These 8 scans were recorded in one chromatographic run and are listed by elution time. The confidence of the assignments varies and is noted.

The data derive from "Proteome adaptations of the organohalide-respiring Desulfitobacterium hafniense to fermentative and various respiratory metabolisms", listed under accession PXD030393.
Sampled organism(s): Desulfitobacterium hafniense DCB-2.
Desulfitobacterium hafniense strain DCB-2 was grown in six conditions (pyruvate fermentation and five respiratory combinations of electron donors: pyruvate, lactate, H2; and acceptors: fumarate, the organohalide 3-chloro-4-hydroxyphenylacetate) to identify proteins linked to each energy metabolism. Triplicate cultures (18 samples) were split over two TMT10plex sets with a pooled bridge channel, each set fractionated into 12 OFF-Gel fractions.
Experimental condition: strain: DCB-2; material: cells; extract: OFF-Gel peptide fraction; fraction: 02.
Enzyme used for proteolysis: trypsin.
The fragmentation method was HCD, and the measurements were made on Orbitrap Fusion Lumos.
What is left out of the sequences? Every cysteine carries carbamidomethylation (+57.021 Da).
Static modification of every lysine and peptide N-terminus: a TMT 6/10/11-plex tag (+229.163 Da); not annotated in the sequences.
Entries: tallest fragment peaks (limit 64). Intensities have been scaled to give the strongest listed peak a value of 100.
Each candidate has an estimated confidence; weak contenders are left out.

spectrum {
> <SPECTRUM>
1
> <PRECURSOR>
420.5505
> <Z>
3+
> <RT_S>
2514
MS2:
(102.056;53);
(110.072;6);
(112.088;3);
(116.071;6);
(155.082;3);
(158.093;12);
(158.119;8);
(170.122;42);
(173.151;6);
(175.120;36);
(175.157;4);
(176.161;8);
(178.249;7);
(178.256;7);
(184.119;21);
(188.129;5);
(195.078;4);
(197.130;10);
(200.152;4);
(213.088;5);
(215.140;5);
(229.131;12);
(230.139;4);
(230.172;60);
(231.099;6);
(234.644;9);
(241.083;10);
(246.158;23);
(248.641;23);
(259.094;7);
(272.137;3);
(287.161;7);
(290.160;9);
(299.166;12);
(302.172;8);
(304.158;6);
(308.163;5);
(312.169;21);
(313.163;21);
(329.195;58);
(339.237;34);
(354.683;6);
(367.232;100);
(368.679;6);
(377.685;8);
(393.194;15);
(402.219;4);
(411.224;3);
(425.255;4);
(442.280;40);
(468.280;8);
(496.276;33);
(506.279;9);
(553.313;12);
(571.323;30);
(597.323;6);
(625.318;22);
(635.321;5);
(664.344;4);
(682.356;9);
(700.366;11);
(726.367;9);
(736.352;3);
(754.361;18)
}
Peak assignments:
- y1, 175.120
- y2, 246.158
- y3, 393.194
- y4, 506.279
- y5, 635.321
- b1, 367.232
- b1^2, 184.119
- b2, 496.276
- b2^2, 248.641
- b3, 625.318
- b3^2, 313.163
- b4, 754.361
- b4^2, 377.685
- y1-17, 158.093
- y2-17, 229.131
- y3-64, 329.195
- y4-64, 442.280
- y5-64, 571.323
- y6-64, 700.366
- b3-18^2, 304.158
- b4-18, 736.352
- b4-18^2, 368.679
- a1, 339.237
- a2, 468.280
- a3, 597.323
- a4, 726.367
- int(Q[+0.9840]E-28), 231.099
- int(Q[+0.9840]E-18), 241.083
- int(Q[+0.9840]E), 259.094
- Imm-E, 102.056
- Imm-H, 110.072
- Imm-R-17, 112.088
- tag ion, 230.172
Possible identities:
* HQ[+0.9840]EEIM[+15.9949]AR (prob. 99%)
Chemical formula: C49[13C]4H87N14[15N]O18S; Precursor mass error: +9.3 ppm; Bonds covered: 7 of 7; Protein match: 3-dehydroquinate synthase (aroB, B8FQ90); Residues: 203-210; Observed mass: 1258.630 Da

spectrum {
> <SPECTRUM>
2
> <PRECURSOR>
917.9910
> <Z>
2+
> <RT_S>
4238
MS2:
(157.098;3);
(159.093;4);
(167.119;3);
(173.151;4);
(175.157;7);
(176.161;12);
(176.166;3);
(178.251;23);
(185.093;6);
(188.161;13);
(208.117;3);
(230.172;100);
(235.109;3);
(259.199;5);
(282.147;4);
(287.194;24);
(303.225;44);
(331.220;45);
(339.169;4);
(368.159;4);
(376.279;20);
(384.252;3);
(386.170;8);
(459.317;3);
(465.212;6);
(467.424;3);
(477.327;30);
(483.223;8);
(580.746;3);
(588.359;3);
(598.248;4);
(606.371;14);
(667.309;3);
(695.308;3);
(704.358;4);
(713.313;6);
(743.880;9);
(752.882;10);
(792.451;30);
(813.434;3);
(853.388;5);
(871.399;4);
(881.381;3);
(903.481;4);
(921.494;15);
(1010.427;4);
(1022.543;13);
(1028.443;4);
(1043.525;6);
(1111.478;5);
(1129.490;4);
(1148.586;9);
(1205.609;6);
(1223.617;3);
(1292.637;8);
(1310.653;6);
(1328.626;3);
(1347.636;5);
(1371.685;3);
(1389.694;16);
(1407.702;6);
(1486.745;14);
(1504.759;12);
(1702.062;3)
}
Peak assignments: nothing assigned
Possible identities: unassigned
Observed mass: 1833.967 Da

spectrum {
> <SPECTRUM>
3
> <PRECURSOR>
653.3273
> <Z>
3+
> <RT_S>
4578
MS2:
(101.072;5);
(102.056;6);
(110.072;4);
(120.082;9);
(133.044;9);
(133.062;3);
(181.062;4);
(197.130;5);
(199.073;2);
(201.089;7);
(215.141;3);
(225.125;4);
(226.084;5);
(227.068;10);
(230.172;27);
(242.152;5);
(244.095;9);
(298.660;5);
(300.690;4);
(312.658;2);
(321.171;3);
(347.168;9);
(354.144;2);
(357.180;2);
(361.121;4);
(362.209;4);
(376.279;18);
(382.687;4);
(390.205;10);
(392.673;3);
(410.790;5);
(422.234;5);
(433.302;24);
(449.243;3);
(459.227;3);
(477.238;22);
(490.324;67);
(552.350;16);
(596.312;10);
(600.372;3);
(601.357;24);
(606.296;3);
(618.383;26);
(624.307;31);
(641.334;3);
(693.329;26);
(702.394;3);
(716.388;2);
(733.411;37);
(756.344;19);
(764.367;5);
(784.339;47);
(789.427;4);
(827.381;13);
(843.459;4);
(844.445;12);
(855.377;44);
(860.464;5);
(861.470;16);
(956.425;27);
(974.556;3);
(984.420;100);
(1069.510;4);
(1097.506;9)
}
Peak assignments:
- y1, 376.279
- y2, 433.302
- y3, 490.324
- y4, 618.383
- y5, 733.411
- y6, 861.470
- y7, 974.556
- b1, 390.205
- b2, 477.238
- b3, 624.307
- b4, 784.339
- b5, 855.377
- b6, 984.420
- b7, 1097.506
- y4-18, 600.372
- y4-17, 601.357
- y5-17, 716.388
- y6-18, 843.459
- y6-17, 844.445
- y6-18^2, 422.234
- b2-18, 459.227
- b3-18, 606.296
- a1, 362.209
- a2, 449.243
- a3, 596.312
- a4, 756.344
- a5, 827.381
- a6, 956.425
- a7, 1069.510
- int(AE), 201.089
- int(IQ), 242.152
- int(QD), 244.095
- int(IQD), 357.180
- int(CAE), 361.121
- Imm-Q, 101.072
- Imm-E, 102.056
- Imm-F, 120.082
- Imm-C(cam), 133.044
- tag ion, 230.172
Possible identities:
* CSFCAEIQDQGGK (prob. 99%)
Chemical formula: C76[13C]8H134N20[15N]2O27S2; Precursor mass error: +8.2 ppm; Bonds covered: 12 of 12; Protein match: 4Fe-4S ferredoxin iron-sulfur binding domain protein (Dhaf_3360, B8G2M8); Residues: 162-174; Observed mass: 1956.960 Da

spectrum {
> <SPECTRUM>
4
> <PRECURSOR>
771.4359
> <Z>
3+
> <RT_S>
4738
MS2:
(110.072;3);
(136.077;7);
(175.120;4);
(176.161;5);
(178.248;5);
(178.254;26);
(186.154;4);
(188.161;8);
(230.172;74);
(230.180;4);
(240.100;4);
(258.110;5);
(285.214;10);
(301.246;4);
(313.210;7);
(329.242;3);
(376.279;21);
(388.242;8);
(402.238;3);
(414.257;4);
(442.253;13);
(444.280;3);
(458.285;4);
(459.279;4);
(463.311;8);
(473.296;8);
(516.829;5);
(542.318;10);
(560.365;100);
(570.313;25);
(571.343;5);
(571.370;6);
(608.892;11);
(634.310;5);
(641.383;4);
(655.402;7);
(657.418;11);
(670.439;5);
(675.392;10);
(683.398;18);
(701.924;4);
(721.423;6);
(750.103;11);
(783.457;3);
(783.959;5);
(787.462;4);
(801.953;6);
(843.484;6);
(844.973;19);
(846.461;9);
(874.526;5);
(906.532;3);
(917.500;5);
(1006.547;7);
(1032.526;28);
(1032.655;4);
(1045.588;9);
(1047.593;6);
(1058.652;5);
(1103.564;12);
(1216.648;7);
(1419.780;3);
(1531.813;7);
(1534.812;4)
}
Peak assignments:
- y1, 376.279
- y2, 463.311
- y3, 560.365
- y4, 675.392
- y5, 1032.655
- y5^2, 516.829
- y7^2, 608.892
- y9^2, 701.924
- y10^2, 783.457
- b3, 634.310
- b2-64, 442.253
- b3-64, 570.313
- b4-64, 683.398
- b5-64, 846.461
- b6-64, 917.500
- b7-64, 1032.526
- b8-64, 1103.564
- b9-64, 1216.648
- p-64^3, 750.103
- int(ADA), 258.110
- int(DAIK), 657.418
- Imm-Y, 136.077
- tag ion, 230.172
- y10^2+i, 783.959
Possible identities:
* M[+15.9949]EQIYADAIKDPSK (prob. 99%)
Chemical formula: C94[13C]12H173N20[15N]3O31S; Precursor mass error: +6.8 ppm; Bonds covered: 9 of 13; Protein match: CO-methylating acetyl-CoA synthase (Dhaf_2797, B8FXA2); Residues: 3-16; Observed mass: 2311.286 Da

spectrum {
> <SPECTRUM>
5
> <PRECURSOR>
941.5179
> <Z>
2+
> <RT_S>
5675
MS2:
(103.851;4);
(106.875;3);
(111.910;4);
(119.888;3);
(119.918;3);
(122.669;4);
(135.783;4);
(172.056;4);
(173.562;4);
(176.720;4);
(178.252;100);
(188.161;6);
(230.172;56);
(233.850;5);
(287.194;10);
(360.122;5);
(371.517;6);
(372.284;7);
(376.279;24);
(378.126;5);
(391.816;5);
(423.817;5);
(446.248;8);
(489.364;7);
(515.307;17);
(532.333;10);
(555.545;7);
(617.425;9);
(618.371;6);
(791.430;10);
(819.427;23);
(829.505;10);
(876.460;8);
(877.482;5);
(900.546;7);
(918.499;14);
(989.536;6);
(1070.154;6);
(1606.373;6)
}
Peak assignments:
- y1, 376.279
- y2, 489.364
- y4, 617.425
- b1, 287.194
- b3, 515.307
- b5, 819.427
- b6, 918.499
- b7, 989.536
- y6-64, 829.505
- y7-64, 900.546
- a2, 372.284
- a5, 791.430
- tag ion, 230.172
Possible identities:
* GLDW[+3.9949]NVAM[+15.9949]EGALK (prob. 90%)
Chemical formula: C77[13C]8H138N18[15N]2O25S; Precursor mass error: +7.5 ppm; Bonds covered: 8 of 12; Protein match: Glutamine--fructose-6-phosphate aminotransferase [isomerizing] (glmS, B8FX13); Residues: 472-484; Observed mass: 1881.021 Da

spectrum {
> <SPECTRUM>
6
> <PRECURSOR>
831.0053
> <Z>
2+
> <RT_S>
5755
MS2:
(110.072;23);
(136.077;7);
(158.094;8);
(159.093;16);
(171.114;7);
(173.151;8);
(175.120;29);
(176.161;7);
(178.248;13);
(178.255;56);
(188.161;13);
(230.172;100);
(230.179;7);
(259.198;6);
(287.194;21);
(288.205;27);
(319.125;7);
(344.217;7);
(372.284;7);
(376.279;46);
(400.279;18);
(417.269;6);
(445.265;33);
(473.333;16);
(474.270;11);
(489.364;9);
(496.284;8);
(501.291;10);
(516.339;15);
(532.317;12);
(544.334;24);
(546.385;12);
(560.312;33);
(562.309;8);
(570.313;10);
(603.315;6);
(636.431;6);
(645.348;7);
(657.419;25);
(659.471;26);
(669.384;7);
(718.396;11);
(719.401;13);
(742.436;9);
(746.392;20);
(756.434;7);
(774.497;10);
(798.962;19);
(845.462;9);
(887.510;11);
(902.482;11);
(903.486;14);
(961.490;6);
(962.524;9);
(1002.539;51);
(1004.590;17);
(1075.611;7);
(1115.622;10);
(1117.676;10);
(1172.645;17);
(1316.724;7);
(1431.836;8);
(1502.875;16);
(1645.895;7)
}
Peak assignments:
- y1, 376.279
- y2, 489.364
- y3, 546.385
- y4, 659.471
- y5, 774.497
- y7, 1004.590
- y8, 1117.676
- b1, 287.194
- b2, 344.217
- b3, 445.265
- b4, 544.334
- b5, 657.419
- b7, 887.510
- b8, 1002.539
- b9, 1115.622
- b10, 1172.645
- a1, 259.198
- a3, 417.269
- a4, 516.339
- tag ion, 230.172
Possible identities:
* GGTVITEDLGLK (prob. 99%)
Chemical formula: C68[13C]8H131N15[15N]2O23; Precursor mass error: +8.9 ppm; Bonds covered: 10 of 11; Protein match: Chaperonin GroEL (groEL, B8FNT7); Residues: 295-306; Observed mass: 1659.996 Da

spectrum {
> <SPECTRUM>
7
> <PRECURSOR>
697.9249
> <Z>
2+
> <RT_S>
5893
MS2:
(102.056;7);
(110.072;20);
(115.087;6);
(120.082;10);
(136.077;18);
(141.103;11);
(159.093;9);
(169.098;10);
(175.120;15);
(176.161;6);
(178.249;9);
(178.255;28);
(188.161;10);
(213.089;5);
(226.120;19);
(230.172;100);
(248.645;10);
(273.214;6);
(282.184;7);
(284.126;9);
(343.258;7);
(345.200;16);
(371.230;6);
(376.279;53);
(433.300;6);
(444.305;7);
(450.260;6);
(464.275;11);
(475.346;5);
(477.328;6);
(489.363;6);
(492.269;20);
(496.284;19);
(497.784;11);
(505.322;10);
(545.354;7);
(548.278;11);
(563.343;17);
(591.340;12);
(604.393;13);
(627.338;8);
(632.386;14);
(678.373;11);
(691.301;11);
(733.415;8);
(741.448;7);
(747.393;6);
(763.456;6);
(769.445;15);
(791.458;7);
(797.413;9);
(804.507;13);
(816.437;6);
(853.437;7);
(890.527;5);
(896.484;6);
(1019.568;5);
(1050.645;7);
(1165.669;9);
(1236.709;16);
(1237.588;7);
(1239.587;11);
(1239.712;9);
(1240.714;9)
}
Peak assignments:
- y1, 376.279
- y2, 505.322
- y3, 604.393
- y5, 804.507
- y7, 1050.645
- b1, 345.200
- b2, 492.269
- b3, 591.340
- b4, 678.373
- b5, 791.458
- b6, 890.527
- b7, 1019.568
- a2, 464.275
- a3, 563.343
- a5, 763.456
- Imm-E, 102.056
- Imm-F, 120.082
- tag ion, 230.172
Possible identities:
* N[+0.9840]FVSLVEK (prob. 99%)
Chemical formula: C59[13C]8H109N11[15N]2O18; Precursor mass error: +9.3 ppm; Bonds covered: 7 of 7; Protein match: Peptidyl-prolyl cis-trans isomerase (Dhaf_2997, B8FYU7); Residues: 38-45; Observed mass: 1393.835 Da

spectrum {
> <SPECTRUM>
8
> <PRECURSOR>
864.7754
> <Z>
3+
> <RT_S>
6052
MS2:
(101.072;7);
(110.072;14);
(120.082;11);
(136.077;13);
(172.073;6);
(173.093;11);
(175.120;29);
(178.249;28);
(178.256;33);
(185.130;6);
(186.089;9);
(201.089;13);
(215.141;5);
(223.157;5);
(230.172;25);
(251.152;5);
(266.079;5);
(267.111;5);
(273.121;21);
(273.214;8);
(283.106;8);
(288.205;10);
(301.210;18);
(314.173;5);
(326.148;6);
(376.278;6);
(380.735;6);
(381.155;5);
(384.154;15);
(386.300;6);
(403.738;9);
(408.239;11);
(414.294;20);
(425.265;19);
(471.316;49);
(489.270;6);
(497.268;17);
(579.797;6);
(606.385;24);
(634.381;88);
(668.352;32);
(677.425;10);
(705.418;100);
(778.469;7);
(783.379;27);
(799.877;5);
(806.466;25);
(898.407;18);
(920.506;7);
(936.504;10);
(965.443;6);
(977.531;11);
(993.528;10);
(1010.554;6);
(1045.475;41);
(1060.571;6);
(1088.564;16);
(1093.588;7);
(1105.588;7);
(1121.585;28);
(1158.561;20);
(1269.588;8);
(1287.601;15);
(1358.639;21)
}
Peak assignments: nothing assigned
Possible identities: not identified
Observed mass: 2591.304 Da